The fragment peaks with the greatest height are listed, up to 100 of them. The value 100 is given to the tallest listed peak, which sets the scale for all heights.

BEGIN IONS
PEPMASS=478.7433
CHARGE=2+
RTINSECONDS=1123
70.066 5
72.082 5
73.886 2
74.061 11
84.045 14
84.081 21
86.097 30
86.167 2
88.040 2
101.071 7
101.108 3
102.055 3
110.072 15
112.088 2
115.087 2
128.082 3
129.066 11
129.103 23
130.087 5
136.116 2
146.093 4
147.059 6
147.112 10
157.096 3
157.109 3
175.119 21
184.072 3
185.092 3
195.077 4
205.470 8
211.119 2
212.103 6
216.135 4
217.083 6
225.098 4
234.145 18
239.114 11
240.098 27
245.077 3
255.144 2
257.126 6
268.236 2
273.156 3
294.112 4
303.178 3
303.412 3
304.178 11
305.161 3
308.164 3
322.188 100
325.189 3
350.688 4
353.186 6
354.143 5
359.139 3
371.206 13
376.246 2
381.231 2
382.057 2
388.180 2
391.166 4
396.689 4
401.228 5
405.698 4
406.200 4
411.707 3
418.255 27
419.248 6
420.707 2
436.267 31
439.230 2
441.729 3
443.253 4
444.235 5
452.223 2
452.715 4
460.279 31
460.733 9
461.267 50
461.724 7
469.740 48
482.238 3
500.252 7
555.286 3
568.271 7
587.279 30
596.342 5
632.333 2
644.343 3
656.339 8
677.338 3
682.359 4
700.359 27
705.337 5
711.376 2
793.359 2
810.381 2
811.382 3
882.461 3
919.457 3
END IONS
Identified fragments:
m/z 84.05: immonium E-H2O
m/z 84.08: immonium K-NH3
m/z 86.10: immonium L/I
m/z 101.07: a1
m/z 101.11: immonium K
m/z 102.06: immonium E
m/z 110.07: immonium H
m/z 129.10: y1-H2O
m/z 130.09: y1-NH3
m/z 147.11: y1
m/z 216.14: y2-H2O
m/z 234.15: y2
m/z 239.11: b2-H2O
m/z 240.10: b2-NH3
m/z 257.13: b2
m/z 350.69: y6++
m/z 353.19: b3-NH3
m/z 354.14: internal SEH
m/z 371.21: y3
m/z 396.69: b7-H2O++
m/z 405.70: b7++
m/z 406.20: y7-NH3++
m/z 439.23: b4-H2O
m/z 469.74: precursor-H2O++
m/z 482.24: y4-H2O
m/z 500.25: y4
m/z 568.27: b5-H2O
m/z 587.28: y5
m/z 682.36: y6-H2O
m/z 700.36: y6
m/z 705.34: b6-H2O
m/z 793.36: b7-NH3
m/z 810.38: b7
m/z 811.38: y7-NH3
Plausible peptides: {"QQLSEHSK": "99%"}
Mods: none; Formula: C39H65N13O15; Precursor error: -0.3 ppm; Intensity explained: 43%; Cleavages seen: 6 of 7; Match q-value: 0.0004; From protein: Tight junction protein 2 (TJP2, Q9UDY2); Observed mass: 955.472 Da; Order not shown by the fragments: none

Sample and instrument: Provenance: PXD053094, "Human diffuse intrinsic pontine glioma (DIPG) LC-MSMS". Sample species: Homo sapiens. The digest was prepared with trypsin. MS instrument: Q Exactive HF | fragmentation: HCD.